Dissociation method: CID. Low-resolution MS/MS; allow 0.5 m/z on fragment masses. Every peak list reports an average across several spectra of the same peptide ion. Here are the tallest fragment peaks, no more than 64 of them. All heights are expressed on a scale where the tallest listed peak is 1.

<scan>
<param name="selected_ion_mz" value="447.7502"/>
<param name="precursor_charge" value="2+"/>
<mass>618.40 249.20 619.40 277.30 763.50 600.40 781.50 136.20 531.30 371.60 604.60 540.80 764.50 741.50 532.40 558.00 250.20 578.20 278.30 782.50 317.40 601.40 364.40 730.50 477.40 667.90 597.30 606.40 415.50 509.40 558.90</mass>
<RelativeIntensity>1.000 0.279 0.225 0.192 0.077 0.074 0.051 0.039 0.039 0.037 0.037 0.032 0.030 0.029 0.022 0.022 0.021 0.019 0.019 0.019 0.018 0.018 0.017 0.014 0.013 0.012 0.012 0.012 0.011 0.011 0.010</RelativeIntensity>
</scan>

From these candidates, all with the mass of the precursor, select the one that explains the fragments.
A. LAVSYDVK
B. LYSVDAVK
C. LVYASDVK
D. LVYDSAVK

Choose B, LYSVDAVK. How many b and y ions match? 2 for A, 7 for B, 1 for C and 3 for D.

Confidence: confident, 98%
Fragment annotation:
136.20	imm(Y)
249.20	a2
277.30	b2
531.30	y5
600.40	y6-H2O
618.40	y6
619.40	y6 M+1
763.50	y7-H2O
781.50	y7
782.50	y7 M+1